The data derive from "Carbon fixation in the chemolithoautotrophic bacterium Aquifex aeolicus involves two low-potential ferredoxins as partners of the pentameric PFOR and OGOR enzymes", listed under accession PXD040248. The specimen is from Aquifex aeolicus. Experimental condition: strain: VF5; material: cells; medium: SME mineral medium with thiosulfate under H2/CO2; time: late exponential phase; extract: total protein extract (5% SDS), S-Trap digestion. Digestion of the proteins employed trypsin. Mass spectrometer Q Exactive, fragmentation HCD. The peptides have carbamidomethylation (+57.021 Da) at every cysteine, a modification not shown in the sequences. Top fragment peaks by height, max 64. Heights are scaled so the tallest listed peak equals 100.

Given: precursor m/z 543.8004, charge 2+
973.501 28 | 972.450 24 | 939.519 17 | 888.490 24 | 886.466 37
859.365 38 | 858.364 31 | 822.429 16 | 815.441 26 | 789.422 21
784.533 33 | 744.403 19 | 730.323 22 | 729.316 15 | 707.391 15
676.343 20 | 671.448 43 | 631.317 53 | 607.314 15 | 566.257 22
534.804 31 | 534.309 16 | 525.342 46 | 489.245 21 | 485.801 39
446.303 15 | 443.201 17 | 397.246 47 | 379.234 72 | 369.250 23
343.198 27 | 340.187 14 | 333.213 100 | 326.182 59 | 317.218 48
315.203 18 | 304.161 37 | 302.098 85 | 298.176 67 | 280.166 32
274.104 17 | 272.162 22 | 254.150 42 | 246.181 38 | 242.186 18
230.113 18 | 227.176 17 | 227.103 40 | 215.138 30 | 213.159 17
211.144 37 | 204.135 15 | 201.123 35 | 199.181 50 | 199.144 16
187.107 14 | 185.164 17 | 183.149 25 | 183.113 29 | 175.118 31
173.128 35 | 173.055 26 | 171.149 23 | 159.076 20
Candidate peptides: {"ISAAIAAYHGL": "99%"}
PTMs: none | Formula: C50H79N13O14 | Monoisotopic mass: 1085.5869 Da | Bonds covered: 7 of 10 | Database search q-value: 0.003 | Source protein: Pyruvate carboxylase n-terminal domain (pycB, O67483) | Protein positions: 462-472 | Species: Aquifex aeolicus | Neutral mass: 1085.586 Da | Cleavage: one end was not made by the enzyme
Peak assignments: 326.182 = y3; 631.317 = y6; 254.150 = b3-H2O; 886.466 = y9; 173.128 = a2; 201.123 = b2; 183.113 = b2-H2O; 973.501 = y10; 343.198 = b4; 815.441 = y8; 272.162 = b3; 489.245 = y4; 744.403 = y7; 230.113 = int SAA; 315.203 = a4; 443.201 = int AAYH